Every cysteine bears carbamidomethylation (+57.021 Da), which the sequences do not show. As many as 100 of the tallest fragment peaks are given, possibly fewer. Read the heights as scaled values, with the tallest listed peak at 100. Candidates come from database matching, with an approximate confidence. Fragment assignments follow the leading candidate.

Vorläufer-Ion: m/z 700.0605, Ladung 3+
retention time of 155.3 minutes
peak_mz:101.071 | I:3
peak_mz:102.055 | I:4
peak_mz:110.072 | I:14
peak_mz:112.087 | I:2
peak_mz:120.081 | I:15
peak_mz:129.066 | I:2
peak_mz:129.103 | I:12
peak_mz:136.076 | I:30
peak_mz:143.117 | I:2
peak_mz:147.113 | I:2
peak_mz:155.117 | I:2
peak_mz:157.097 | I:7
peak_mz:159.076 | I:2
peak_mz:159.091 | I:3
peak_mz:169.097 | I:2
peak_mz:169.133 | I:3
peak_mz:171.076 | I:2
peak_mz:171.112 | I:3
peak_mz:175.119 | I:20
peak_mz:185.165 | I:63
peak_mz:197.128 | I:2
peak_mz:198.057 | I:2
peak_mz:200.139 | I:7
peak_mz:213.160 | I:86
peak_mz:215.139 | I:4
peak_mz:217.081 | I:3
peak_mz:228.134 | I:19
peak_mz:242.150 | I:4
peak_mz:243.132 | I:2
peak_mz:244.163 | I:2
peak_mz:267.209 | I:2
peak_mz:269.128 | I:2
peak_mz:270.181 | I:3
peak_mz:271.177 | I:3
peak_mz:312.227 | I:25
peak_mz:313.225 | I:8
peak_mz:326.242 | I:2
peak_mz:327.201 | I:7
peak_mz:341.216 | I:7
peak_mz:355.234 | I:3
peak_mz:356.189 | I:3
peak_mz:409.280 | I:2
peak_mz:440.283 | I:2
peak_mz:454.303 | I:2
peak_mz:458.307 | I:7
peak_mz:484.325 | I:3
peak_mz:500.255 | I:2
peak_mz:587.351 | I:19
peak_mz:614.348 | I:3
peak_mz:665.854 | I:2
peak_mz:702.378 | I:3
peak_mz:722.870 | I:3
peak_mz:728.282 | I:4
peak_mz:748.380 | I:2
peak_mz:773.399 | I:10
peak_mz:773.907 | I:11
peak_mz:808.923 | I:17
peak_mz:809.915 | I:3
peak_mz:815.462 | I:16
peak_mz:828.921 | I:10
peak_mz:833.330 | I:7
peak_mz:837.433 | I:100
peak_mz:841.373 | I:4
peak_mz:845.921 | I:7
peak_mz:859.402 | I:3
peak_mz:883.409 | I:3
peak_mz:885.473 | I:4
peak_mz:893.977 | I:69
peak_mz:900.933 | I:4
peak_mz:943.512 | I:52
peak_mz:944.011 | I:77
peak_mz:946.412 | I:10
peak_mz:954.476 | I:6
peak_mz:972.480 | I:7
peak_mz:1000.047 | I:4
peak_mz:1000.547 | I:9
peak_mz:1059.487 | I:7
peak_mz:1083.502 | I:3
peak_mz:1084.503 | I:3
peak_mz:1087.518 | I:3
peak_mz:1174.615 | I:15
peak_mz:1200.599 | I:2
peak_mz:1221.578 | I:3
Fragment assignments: y1 +R (175.119) | y4 +AVI (458.307) | y5 +E (587.351) | y6 +D (702.378) | y7 +L (815.462) | y10 +PFD (1174.615) | y11(2+) +R (665.854) | y13(2+) +TN (773.399) | y14(2+) +A (808.923) | y15(2+) +G (837.433) | y16(2+) +L (893.977) | y17(2+) +V (943.512) | y18(2+) +L (1000.047) | b2 +VL (213.160) | b3 +V (312.227) | y2-17 (271.177) | y15-17(2+) (828.921) | a2 (185.165) | int(GA-28) (101.071) | int(GA) (129.066) | int(LG-28) (143.117) | int(LG) (171.112) | int(LGA) (242.150) | int(VLG) (270.181) | int(LVL) (326.242) | int(VLGA) (341.216) | imm. E (102.055) | imm. R-17 (112.087) | imm. F (120.081) | y13(2+) iso1 (773.907) | y17(2+) iso1 (944.011)
Assignment: VLVLGATNRPFDLDEAVIR (prob. 99%)
Mods: none
Precursor error: +0.7 ppm
Share of listed intensity explained: 72%
Neutral mass: 2097.160 Da

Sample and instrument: Protease used: trypsin. Note that the instrument was Q Exactive.